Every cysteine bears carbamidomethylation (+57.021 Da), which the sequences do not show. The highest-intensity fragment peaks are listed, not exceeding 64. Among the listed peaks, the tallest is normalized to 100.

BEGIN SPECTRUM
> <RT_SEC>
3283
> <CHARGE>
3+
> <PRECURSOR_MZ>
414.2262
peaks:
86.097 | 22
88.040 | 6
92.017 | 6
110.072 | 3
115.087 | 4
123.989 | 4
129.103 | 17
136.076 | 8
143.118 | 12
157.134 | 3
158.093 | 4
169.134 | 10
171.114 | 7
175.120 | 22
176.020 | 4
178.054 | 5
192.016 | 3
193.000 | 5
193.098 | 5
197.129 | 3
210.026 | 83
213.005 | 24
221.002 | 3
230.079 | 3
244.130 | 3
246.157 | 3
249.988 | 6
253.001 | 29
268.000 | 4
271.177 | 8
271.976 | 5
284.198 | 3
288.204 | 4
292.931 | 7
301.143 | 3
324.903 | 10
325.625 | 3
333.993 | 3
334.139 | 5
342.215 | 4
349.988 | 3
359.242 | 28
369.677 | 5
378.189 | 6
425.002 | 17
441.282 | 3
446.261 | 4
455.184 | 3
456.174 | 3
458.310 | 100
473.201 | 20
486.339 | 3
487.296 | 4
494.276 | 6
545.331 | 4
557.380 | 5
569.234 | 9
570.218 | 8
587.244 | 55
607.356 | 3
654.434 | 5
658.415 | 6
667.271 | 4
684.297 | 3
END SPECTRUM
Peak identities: 458.310 [y4] | 587.244 [b5] | 359.242 [y3] | 175.120 [y1] | 86.097 [imm. L/I] | 473.201 [b4] | 143.118 [VA-CO internal] | 169.134 [PV-CO internal] | 569.234 [b5-H2O] | 271.177 [y2-NH3] | 570.218 [b5-NH3] | 171.114 [VA internal] | 88.040 [a1] | 334.139 [b6-NH3++] | 654.434 [y6] | 557.380 [y5] | 158.093 [y1-NH3] | 342.215 [y3-NH3] | 288.204 [y2] | 667.271 [b6-NH3] | 244.130 [DK internal] | 441.282 [y4-NH3] | 197.129 [PV internal] | 230.079 [b2] | 684.297 [b6] | 456.174 [b4-NH3] | 284.198 [VAL internal]
Best match: DNDKNPVVALR (fairly high, 95%)
Monoisotopic mass: 1239.6571 Da
Mass error: -0.3 ppm
Intensity explained: 54%
Bond coverage: 8 of 10
Order not shown by the fragments: D1-N2, D3-K4

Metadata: Enzymatic digestion was performed using trypsin. Instrument | Q Exactive.